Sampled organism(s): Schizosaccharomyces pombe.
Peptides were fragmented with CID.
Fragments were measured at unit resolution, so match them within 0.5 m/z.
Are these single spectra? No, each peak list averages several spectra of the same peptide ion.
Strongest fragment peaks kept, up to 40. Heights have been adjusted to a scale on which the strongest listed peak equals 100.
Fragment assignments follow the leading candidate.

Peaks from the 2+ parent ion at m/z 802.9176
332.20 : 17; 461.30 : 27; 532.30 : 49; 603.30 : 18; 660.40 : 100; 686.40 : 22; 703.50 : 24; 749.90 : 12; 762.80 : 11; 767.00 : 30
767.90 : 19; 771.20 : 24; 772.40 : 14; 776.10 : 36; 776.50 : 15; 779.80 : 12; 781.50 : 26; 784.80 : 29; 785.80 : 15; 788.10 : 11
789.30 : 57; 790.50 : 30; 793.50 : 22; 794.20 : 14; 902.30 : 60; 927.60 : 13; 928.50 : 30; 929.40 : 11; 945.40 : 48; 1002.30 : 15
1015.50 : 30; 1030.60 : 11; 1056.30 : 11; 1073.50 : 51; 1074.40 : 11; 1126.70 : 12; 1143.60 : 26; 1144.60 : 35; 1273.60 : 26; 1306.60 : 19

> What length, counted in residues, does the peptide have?
15 residues long.

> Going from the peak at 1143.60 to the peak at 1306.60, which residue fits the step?
The interval measures 163.00 and matches tyrosine (Y), residue mass 163.06.

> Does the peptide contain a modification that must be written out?
No.

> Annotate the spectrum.
y3 +NAK (332.20), y4 +E (461.30), y5 +A (532.30), y6 +A (603.30), y7 +G (660.40), y8 +E (789.30), y9 +I (902.30), y10 +I (1015.50), y11 +Q (1143.60), y12 +Y (1306.60), b6 (703.50), b8 +IE (945.40), b9 +G (1002.30), b10 +A (1073.50), b11 +A (1144.60), b12 +E (1273.60), b6-NH3 (686.40), b8-H2O (927.60), b8-NH3 (928.50), b11-H2O or y11-NH3 (1126.70), prec-H2O^2 (794.20), b8-NH3 13C (929.40), b10 13C (1074.40)

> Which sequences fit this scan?
ANIYQIIEGAAENAK [near certain]